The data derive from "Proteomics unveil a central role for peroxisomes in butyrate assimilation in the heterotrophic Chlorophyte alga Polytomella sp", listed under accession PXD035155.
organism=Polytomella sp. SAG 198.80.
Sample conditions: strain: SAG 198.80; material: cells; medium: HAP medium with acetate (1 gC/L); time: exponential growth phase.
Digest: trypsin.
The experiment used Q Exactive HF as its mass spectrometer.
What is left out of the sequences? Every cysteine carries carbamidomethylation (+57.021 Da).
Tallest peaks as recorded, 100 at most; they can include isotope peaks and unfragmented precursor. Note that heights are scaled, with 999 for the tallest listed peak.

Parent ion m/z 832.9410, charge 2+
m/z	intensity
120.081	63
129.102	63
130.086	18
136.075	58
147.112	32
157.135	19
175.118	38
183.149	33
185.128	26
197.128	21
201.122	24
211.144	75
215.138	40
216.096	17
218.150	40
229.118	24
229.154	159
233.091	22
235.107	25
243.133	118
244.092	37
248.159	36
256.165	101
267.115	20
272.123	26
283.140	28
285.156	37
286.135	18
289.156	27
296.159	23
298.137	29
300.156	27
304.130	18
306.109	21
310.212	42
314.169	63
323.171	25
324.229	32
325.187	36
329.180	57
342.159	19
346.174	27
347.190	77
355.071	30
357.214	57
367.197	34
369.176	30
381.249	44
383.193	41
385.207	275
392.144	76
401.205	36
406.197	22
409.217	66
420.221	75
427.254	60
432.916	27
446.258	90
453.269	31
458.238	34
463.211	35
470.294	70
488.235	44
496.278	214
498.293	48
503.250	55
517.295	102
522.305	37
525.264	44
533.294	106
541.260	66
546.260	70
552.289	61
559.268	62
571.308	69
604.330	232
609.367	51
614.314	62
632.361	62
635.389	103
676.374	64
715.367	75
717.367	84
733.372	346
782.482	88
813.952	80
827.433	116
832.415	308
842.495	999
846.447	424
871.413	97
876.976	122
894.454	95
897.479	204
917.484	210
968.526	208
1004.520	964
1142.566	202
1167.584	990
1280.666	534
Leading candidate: AAIELYSALESAVEAK, almost certain
Elemental formula: C74H121N17O26 | Precursor error: +0.3 ppm | Backbone bonds with an ion: 13 of 15 | Observed mass: 1663.867 Da | Stretches of unproven order: A1-I3
Explained peaks: 129.102 = y1-H2O, 130.086 = y1-NH3, 136.075 = imm(Y), 147.112 = y1, 185.128 = int AI, 201.122 = y2-NH3, 215.138 = int IE-CO, 218.150 = y2, 229.118 = int VE, 243.133 = int IE, 256.165 = b3, 296.159 = int AIE-H2O, 300.156 = int AVE, 314.169 = int AIE, 329.180 = y3-H2O, 347.190 = y3, 357.214 = a4, 367.197 = b4-H2O, 385.207 = b4, 406.197 = int ELY, 427.254 = int AIEL, 446.258 = y4, 470.294 = a5, 498.293 = b5, 517.295 = y5, 604.330 = y6, 715.367 = y7-H2O, 733.372 = y7, 846.447 = y8, 917.484 = y9, 1004.520 = y10, 1167.584 = y11, 1280.666 = y12